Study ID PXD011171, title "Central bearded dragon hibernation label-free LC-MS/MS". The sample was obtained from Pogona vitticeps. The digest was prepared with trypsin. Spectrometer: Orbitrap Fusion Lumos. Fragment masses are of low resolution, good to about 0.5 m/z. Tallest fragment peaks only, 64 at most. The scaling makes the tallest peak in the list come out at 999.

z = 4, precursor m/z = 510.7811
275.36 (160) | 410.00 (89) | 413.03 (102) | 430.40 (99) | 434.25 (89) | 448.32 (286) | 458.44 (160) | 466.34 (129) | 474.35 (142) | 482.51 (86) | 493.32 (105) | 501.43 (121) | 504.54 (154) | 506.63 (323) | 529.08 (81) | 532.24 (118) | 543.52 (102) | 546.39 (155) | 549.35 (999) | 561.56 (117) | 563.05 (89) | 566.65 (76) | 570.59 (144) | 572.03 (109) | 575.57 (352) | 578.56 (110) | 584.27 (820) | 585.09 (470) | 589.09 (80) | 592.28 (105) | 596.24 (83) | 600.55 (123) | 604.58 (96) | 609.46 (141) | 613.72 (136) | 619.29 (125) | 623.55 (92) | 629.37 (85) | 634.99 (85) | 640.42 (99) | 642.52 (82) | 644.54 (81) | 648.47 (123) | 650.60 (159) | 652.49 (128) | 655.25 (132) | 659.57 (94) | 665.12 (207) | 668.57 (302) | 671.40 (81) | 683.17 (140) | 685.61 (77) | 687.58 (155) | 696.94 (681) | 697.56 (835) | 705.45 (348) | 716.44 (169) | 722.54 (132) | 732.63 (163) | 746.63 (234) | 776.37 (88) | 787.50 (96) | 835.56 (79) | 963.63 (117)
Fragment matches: y3+ +C(cam)IR (448.32), y4+ +T (549.35), y4++ (275.36), y5+ +V (648.47), y6+ +G (705.45), y7+ +A (776.37), y13++ (685.61), y18++ (963.63), b7+ (671.40), b12++ (584.27), b14++ +PA (668.57), b15++ +G (696.94), b16++ +V (746.63), b5+ or y3-H2O+ (430.40), y16+++ or b12-H2O++ (575.57), precursor-H2O++++ (506.63)
Candidate: GGSDLKIVRPGSPAGVTC(cam)IR
Confidence: secure
Modifications: carbamidomethylation on C18 | Chemical formula: C86H150N28O27S | Monoisotopic mass: 2039.0946 Da | Precursor error: +0.3 ppm | Matched intensity: 43% | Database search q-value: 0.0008 | Protein's organism: Pogona vitticeps | Observed mass: 2039.095 Da | Order not shown by the fragments: S3-I7, V8-S12, C18-R20